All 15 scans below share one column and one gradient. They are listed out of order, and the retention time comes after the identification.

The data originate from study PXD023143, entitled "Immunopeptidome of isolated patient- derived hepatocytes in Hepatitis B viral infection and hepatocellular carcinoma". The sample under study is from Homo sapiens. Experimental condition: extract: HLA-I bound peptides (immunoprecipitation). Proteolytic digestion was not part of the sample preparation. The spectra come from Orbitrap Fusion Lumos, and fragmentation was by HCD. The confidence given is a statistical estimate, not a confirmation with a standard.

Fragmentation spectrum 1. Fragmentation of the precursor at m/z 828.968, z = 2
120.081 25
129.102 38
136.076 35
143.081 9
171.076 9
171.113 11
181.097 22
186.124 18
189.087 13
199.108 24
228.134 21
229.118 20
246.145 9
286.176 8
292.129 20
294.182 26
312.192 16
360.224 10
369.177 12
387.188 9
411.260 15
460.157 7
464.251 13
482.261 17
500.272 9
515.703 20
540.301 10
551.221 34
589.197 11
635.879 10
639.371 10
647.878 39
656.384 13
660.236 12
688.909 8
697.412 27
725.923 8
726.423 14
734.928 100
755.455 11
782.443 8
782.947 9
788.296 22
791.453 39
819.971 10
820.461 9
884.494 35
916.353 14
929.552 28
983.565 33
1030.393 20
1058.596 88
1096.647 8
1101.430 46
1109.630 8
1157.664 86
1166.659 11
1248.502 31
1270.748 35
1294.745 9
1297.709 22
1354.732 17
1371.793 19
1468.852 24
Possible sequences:
1. STPTLVEVSRNLGKVG 0.99
Assignments:
ion	m/z
y4	360.224
y9	929.552
y10	1058.596
y11	1157.664
y12	1270.748
y12++	635.879
y13	1371.793
y14	1468.852
y14++	734.928
b2	189.087
b4	387.188
b5	500.272
b12	1297.709
b13	1354.732
b15++	791.453
y3-NH3	286.176
y7-NH3	726.423
y14-H2O++	725.923
b2-H2O	171.076
b4-H2O	369.177
b5-H2O	482.261
b15-H2O++	782.443
prec-NH3++	820.461
internal LG	171.113
internal TP-H2O	181.097
internal GK	186.124
internal TP	199.108
internal NL	228.134
internal VE	229.118
internal PTL-H2O	294.182
internal PTL	312.192
internal PTLV	411.260
internal PTLVE	540.301
internal PTLVEV	639.371
b15-H2O++ iso1	782.947
RT (min): 62.1

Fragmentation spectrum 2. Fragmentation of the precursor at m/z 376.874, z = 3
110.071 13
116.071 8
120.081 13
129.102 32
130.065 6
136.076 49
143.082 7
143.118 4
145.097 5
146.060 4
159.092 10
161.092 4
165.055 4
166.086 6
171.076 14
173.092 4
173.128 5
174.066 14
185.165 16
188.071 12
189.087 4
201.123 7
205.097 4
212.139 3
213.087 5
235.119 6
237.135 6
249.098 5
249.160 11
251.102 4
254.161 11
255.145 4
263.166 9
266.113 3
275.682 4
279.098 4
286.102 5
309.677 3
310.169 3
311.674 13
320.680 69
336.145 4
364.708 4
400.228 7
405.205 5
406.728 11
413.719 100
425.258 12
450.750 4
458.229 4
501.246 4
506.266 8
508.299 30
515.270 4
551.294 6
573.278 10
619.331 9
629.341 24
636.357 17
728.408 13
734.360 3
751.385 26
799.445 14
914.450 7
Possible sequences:
1. VETAVKRYY 0.99
Assignments:
ion	m/z
y3	501.246
y4	629.341
y5	728.408
y5++	364.708
y6	799.445
y6++	400.228
y7++	450.750
y8++	515.270
y8-H2O++	506.266
a2	201.123
Imm-Y	136.076
RT (min): 35.7

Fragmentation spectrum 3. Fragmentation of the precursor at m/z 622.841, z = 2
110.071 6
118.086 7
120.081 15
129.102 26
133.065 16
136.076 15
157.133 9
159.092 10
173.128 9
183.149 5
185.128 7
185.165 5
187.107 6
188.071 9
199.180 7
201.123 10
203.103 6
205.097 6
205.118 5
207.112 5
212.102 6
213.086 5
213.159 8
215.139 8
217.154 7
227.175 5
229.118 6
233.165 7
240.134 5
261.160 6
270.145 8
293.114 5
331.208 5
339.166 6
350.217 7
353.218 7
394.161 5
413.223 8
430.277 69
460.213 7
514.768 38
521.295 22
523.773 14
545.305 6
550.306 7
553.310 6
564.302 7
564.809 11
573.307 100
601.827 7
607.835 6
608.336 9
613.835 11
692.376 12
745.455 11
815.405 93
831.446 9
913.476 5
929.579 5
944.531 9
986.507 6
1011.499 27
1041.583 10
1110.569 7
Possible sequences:
1. (+42.01)-GSPLRFDGRVV 0.99
Assignments:
ion	m/z
y1	118.086
y2	217.154
y4	430.277
y5	545.305
y6	692.376
b5	553.310
b7	815.405
b9++	514.768
b10++	564.302
y7-NH3	831.446
y8-NH3	944.531
y9-NH3	1041.583
y9-NH3++	521.295
y10-NH3++	564.809
b9-NH3	1011.499
b10-NH3	1110.569
prec-H2O++	613.835
Imm-F	120.081
RT (min): 66.6

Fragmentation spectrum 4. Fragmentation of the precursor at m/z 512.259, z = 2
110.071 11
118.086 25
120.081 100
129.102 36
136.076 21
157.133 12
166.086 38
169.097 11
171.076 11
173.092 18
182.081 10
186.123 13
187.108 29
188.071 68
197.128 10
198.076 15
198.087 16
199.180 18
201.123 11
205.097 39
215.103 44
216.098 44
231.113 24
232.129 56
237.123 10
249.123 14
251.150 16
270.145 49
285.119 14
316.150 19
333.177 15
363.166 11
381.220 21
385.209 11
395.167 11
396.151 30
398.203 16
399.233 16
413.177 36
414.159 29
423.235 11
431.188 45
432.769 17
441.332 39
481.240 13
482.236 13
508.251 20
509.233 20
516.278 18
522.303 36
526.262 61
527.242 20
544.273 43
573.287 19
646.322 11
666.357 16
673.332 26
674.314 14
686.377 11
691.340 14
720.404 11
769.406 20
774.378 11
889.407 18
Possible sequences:
1. QSNTIFTNV 0.99
Assignments:
ion	m/z
y1	118.086
y2	232.129
y3	333.177
b2	216.098
b4	431.188
b5	544.273
b6	691.340
y2-NH3	215.103
y3-NH3	316.150
b2-H2O	198.087
b4-H2O	413.177
b4-NH3	414.159
b5-H2O	526.262
b5-NH3	527.242
b6-H2O	673.332
b6-NH3	674.314
b7-H2O	774.378
b8-NH3	889.407
a5	516.278
internal FT-H2O	231.113
internal FT	249.123
internal FTN	363.166
Imm-F	120.081
RT (min): 65.2

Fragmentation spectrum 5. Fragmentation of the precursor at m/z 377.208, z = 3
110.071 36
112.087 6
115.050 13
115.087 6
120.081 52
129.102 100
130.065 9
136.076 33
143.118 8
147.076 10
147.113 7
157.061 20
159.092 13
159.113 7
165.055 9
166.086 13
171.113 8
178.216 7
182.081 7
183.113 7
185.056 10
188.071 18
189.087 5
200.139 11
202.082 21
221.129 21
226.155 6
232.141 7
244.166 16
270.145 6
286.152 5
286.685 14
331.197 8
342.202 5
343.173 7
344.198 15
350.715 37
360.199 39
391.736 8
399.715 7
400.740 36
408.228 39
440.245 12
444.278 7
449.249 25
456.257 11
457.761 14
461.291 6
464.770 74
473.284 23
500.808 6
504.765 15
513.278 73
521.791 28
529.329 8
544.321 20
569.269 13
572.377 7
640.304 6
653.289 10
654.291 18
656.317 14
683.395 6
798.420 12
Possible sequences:
1. SNLDRALGRQ 0.99
Assignments:
ion	m/z
y1	147.076
y3	360.199
y4	473.284
y5	544.321
y6++	350.715
y7++	408.228
y8++	464.770
y9++	521.791
b2	202.082
y2-NH3	286.152
y3-NH3	343.173
y4-NH3	456.257
y6-NH3	683.395
y6-NH3++	342.202
y7-NH3	798.420
y7-NH3++	399.715
y9-NH3++	513.278
b2-NH3	185.056
b5-NH3	569.269
b6-NH3	640.304
Imm-R-NH3	112.087
RT (min): 33.8

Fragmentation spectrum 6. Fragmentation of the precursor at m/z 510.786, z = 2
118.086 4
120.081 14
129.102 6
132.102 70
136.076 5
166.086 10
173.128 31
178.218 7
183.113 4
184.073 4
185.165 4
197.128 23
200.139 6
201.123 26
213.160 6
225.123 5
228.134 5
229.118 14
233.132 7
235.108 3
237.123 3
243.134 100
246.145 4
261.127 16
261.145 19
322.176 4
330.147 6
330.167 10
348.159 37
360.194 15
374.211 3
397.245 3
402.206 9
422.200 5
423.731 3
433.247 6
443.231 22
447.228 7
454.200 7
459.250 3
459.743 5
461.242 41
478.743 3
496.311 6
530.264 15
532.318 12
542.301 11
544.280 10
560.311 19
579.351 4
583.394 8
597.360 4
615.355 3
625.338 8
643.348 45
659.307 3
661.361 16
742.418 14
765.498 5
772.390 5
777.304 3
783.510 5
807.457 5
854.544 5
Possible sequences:
1. SLM(+15.99)LVTVEL 0.99
Assignments:
ion	m/z
y1	132.102
y2	261.145
b2	201.123
b3	348.159
b4	461.242
b5	560.311
b6	661.361
y2-H2O	243.134
b2-H2O	183.113
b3-H2O	330.147
b4-CH4SO	397.245
b4-H2O	443.231
b5-CH4SO	496.311
b5-H2O	542.301
b6-CH4SO	597.360
b6-H2O	643.348
b7-H2O	742.418
a2	173.128
a4	433.247
a5	532.318
internal LV-CO	185.165
internal LV	213.160
internal VE	229.118
internal LM(+15.99)-CO	233.132
internal LM(+15.99)	261.127
internal TVE	330.167
internal M(+15.99)LV	360.194
internal LM(+15.99)L	374.211
RT (min): 87.5

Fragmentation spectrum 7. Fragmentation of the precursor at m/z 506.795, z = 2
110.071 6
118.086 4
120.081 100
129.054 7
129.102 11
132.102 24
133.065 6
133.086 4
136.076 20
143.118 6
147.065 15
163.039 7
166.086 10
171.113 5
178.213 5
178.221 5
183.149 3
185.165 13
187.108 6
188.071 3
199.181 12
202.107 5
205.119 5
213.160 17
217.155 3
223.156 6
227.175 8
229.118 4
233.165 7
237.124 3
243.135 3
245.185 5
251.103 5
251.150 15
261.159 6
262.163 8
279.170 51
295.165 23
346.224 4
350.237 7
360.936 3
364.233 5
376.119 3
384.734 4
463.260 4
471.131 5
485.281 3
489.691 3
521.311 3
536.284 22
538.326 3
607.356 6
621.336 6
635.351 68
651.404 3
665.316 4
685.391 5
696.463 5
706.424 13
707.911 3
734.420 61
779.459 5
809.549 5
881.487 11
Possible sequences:
1. HLLGDVVFL 0.99
Assignments:
ion	m/z
y1	132.102
y2	279.170
b2	251.150
b3	364.233
b5	536.284
b6	635.351
b7	734.420
b8	881.487
y2-H2O	261.159
b3-H2O	346.224
a2	223.156
a6	607.356
a7	706.424
internal LG-CO	143.118
internal LG	171.113
internal LL-CO	199.181
internal LL	227.175
Imm-H	110.071
Imm-F	120.081
RT (min): 86.9

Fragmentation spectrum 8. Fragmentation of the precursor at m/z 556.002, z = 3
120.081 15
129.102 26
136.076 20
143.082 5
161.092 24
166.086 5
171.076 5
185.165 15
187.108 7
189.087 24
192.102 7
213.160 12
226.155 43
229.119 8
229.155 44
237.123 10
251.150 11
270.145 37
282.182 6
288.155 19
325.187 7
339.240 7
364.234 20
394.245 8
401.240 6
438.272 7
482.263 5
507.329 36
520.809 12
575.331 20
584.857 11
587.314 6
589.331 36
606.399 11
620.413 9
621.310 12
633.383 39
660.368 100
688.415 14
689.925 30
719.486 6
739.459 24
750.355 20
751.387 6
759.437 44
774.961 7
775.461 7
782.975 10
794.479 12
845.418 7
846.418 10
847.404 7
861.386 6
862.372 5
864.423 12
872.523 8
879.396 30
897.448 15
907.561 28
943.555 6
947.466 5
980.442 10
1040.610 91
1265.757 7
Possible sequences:
1. TSVLPKPALVASRVEV 0.99
Assignments:
ion	m/z
y5	589.331
y6	660.368
y7	759.437
y8	872.523
y9	943.555
y10	1040.610
y10++	520.809
y11++	584.857
y12	1265.757
y12++	633.383
y13++	689.925
y14++	739.459
y15++	782.975
b2	189.087
b3	288.155
b4	401.240
b8	794.479
b9	907.561
b15++	774.961
y2-H2O	229.119
b2-H2O	171.076
b3-H2O	270.145
a2	161.092
internal VL-CO	185.165
internal SV	187.108
internal VL	213.160
internal PK	226.155
internal PAL	282.182
internal LPK	339.240
internal PKPA	394.245
internal PKPAL	507.329
internal PKPALV	606.399
b15++ iso1	775.461
RT (min): 63.5

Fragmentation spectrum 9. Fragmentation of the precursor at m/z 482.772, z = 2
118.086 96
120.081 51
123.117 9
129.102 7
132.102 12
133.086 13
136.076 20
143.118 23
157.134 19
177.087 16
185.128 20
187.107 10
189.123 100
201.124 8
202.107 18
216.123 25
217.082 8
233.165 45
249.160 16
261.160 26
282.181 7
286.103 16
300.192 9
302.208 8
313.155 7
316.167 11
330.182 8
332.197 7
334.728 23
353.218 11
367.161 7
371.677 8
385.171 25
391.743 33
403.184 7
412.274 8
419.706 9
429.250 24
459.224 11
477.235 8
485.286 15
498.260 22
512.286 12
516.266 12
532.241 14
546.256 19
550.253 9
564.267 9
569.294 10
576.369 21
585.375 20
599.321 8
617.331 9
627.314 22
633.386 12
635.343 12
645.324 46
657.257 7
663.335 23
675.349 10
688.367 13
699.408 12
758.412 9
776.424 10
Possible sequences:
1. FLSESVLAV 0.99
Assignments:
ion	m/z
y1	118.086
y2	189.123
y3	302.208
b2	261.160
b4	477.235
b5	564.267
b6	663.335
b7	776.424
b3-H2O	330.182
b4-H2O	459.224
b5-H2O	546.256
b6-H2O	645.324
b7-H2O	758.412
a2	233.165
a6	635.343
internal LA-CO	157.134
internal LA	185.128
internal SV	187.107
internal LS	201.124
internal SE	217.082
internal SVL-H2O	282.181
internal SVL	300.192
internal SESV	403.184
Imm-F	120.081
RT (min): 81.0

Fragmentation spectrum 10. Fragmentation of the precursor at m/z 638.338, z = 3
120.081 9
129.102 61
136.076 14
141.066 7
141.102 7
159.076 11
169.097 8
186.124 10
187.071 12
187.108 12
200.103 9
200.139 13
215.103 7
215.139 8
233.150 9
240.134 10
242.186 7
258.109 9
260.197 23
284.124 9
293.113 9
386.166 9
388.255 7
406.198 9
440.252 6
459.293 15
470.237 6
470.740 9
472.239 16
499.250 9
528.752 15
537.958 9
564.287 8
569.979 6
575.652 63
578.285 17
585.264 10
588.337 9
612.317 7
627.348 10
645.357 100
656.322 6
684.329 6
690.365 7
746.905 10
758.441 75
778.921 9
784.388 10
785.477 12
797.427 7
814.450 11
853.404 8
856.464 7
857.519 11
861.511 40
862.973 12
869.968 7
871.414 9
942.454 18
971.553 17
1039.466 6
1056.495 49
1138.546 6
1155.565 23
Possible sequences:
1. LKDDPSQSANVLGEAQKL 0.99
Assignments:
ion	m/z
y2	260.197
y3	388.255
y4	459.293
y5	588.337
y6	645.357
y7	758.441
y9	971.553
b2	242.186
b4	472.239
b6	656.322
b7	784.388
b8	871.414
b9	942.454
b10	1056.495
b10++	528.752
b11	1155.565
b11++	578.285
y6-H2O	627.348
b8-H2O	853.404
b10-NH3	1039.466
b11-NH3	1138.546
internal SA-H2O	141.066
internal SA	159.076
internal GE	187.071
internal AQ	200.103
internal GEA	258.109
internal GEAQ	386.166
internal PSQSAN	585.264
RT (min): 56.9

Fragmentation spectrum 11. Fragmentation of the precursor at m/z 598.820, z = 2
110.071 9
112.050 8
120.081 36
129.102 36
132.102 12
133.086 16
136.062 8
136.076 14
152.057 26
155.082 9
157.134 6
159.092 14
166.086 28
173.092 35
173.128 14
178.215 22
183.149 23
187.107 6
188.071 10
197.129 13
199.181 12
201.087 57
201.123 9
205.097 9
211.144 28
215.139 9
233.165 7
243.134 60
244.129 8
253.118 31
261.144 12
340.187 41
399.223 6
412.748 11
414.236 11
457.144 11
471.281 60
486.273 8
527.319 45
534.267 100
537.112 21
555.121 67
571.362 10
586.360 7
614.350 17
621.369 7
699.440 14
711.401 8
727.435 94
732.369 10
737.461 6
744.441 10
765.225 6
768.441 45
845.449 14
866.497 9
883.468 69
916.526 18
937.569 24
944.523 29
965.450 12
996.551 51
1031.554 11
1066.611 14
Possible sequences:
1. AEIDFRLVSF 0.99
Assignments:
ion	m/z
y1	166.086
y2	253.118
y5	621.369
y6	768.441
y7	883.468
y8	996.551
b2	201.087
b6	732.369
b7	845.449
b8	944.523
b9	1031.554
a2	173.092
a8	916.526
Imm-F	120.081
RT (min): 85.5

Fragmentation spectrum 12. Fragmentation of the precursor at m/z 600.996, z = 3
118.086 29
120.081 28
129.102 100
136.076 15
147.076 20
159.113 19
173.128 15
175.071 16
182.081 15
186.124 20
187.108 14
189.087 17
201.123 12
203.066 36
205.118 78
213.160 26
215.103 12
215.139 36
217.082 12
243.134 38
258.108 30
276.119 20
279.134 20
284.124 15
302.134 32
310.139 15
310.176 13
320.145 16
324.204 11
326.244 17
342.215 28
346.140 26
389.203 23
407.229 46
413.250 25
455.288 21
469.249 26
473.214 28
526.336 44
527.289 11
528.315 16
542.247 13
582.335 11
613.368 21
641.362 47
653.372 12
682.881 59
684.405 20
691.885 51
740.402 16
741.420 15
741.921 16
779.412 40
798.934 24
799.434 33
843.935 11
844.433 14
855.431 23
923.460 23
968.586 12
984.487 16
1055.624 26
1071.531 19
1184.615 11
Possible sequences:
1. AAKAALSAGKVSPETVDSV 0.99
Assignments:
ion	m/z
y1	118.086
y2	205.118
y3	320.145
b4	342.215
b5	413.250
b6	526.336
b7	613.368
b8	684.405
b9	741.420
b11	968.586
b12	1055.624
b12++	528.315
b14++	641.362
b15++	691.885
b17++	798.934
y2-H2O	187.108
y3-H2O	302.134
b4-H2O	324.204
b15-H2O++	682.881
internal PETVD	542.247
b17++ iso1	799.434
RT (min): 46.7

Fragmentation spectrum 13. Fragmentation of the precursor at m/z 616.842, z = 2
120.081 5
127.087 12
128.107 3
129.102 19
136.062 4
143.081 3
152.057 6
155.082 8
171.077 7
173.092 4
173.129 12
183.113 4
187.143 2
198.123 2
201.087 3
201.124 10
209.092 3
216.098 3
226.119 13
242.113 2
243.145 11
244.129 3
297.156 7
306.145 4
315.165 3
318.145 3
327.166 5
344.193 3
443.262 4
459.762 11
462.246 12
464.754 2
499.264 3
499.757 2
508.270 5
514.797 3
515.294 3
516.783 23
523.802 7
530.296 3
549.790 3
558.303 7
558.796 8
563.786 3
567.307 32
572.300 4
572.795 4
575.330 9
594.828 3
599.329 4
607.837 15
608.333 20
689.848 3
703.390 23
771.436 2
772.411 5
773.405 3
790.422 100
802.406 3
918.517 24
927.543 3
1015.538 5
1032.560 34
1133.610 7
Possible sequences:
1. VTNKSQIRTW 0.99
Assignments:
ion	m/z
y2	306.145
y3	462.246
y4	575.330
y5	703.390
y6	790.422
y7	918.517
y7++	459.762
y8	1032.560
y8++	516.783
y9	1133.610
y9++	567.307
b2	201.124
b3	315.165
b4	443.262
b5	530.296
b7	771.436
b8	927.543
b9++	514.797
y4-NH3	558.303
y6-H2O	772.411
y8-NH3	1015.538
y8-NH3++	508.270
y9-NH3++	558.796
b2-H2O	183.113
b3-H2O	297.156
a2	173.129
prec-H2O++	607.837
prec-NH3++	608.333
internal TN	216.098
internal NK	243.145
internal TNK	344.193
b9++ iso1	515.294
RT (min): 36.4

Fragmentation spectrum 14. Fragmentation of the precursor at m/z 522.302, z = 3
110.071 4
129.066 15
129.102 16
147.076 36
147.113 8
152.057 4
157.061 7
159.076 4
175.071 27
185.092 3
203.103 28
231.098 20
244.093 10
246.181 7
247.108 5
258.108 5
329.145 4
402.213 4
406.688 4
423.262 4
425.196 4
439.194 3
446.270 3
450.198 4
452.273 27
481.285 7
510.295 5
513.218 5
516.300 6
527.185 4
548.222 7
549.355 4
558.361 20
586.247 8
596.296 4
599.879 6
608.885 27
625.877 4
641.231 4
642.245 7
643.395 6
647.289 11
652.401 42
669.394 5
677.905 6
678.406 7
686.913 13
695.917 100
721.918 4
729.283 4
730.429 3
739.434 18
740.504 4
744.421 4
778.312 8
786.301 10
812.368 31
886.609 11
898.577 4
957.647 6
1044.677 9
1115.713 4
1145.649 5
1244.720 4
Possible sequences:
1. SSSSTASASAKKIIVK 0.99
Assignments:
ion	m/z
y1	147.113
y2	246.181
y8	886.609
y9	957.647
y10	1044.677
y11	1115.713
y11++	558.361
y12++	608.885
y13++	652.401
y14++	695.917
y15++	739.434
b2	175.071
y1-H2O	129.102
y11-H2O++	549.355
y12-H2O++	599.879
y13-H2O++	643.395
y14-H2O++	686.913
y15-H2O++	730.429
b2-H2O	157.061
b3-H2O	244.093
a2	147.076
prec-H2O+++	516.300
internal AS	159.076
Probable co-eluting peptide: TESEGHHVF, charge 2, m/z 521.73; its peaks: b2 231.098, y3 402.213, y5 596.296, b7 778.312, y7 812.368
RT (min): 29.8

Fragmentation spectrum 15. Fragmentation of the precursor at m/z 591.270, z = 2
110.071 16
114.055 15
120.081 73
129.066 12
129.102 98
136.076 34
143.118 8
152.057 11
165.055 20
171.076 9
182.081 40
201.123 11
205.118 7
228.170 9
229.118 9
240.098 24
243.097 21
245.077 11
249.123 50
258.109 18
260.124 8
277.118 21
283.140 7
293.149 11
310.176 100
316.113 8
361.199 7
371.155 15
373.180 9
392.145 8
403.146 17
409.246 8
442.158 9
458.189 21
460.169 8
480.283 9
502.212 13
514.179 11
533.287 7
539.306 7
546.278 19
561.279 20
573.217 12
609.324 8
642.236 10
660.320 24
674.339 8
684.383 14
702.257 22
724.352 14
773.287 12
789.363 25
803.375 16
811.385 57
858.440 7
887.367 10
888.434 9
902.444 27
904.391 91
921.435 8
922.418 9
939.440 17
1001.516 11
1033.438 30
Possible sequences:
1. (+42.01)-AEQSDEAVKY 0.99
Assignments:
ion	m/z
y1	182.081
y2	310.176
y3	409.246
y4	480.283
y5	609.324
y6	724.352
y7	811.385
y8	939.440
b1	114.055
b2	243.097
b3	371.155
b4	458.189
b5	573.217
b6	702.257
b7	773.287
y2-NH3	293.149
y8-H2O	921.435
y8-NH3	922.418
internal DEA	316.113
internal SDEA	403.146
internal EQSD	460.169
Imm-Y	136.076
Probable co-eluting peptide: FEDENGQRW, charge 2, m/z 590.76; its peaks: b2 277.118, y2 361.199, b3 392.145, y4 546.278, y5 660.320, y6 789.363, y7 904.391, y8 1033.438
RT (min): 45.3